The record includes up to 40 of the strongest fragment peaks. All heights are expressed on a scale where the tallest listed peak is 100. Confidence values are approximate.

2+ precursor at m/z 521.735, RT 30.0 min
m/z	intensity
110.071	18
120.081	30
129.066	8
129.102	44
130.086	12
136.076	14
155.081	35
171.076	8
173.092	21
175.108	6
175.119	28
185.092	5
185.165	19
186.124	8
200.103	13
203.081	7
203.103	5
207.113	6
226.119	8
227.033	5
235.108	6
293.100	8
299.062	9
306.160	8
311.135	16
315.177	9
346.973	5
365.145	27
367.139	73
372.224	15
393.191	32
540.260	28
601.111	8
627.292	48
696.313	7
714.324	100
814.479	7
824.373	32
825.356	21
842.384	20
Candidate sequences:
#1 EAQSSFSMR (very strong, 99%)
Chemical formula: C42H67N13O16S
Explained intensity: 53%
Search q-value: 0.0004
Organism: Homo sapiens
Precursor neutral mass: 1041.455 Da
Explained peaks: 175.119 = y1 | 306.160 = y2 | 393.191 = y3 | 540.260 = y4 | 627.292 = y5 | 714.324 = y6 | 842.384 = y7 | 696.313 = y6-18 | 824.373 = y7-18 | 825.356 = y7-17 | 311.135 = b3-18 | 173.092 = a2 | 200.103 = int AQ | 207.113 = int SF-28 | 235.108 = int SF | 120.081 = imm F

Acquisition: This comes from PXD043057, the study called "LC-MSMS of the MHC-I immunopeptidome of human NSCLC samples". The biological source of the sample is Homo sapiens. The sample: material: lung tumor tissue; clinical group: non-small cell lung carcinoma; extract: MHC class I immunoprecipitation (W6/32), eluted peptides. Digestion: none; peptides measured without protease treatment. Data were collected on orbitrap.